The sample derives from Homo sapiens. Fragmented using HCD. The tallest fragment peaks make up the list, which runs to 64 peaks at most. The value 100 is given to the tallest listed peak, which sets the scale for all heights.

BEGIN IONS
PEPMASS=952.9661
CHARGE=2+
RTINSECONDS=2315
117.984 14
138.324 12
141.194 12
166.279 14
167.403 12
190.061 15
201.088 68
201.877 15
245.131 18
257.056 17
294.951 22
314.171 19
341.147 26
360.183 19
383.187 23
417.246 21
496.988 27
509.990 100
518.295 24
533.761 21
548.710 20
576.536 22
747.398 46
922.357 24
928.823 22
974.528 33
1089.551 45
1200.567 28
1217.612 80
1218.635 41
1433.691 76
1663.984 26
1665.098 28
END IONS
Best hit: AELSASEQDNLQTTLER (almost certain)
Modifications: none | Molecular formula: C77H129N23O33 | Calculated mass: 1903.9123 Da | Precursor mass error: +2.8 ppm | Share of listed intensity explained: 42% | Backbone bonds with an ion: 9 of 16 | Protein match: DNA repair protein complementing XP-C cells (XPC, Q01831) | Position in protein: 269-285 | Organism: Homo sapiens | Measured neutral mass: 1903.918 Da
Peak annotations: b(2) = 201.088, b(3) = 314.171, y(3) = 417.246, y(4) = 518.295, y(6) = 747.398, y(8) = 974.528, y(9) = 1089.551, y(10) = 1217.612, y(12) = 1433.691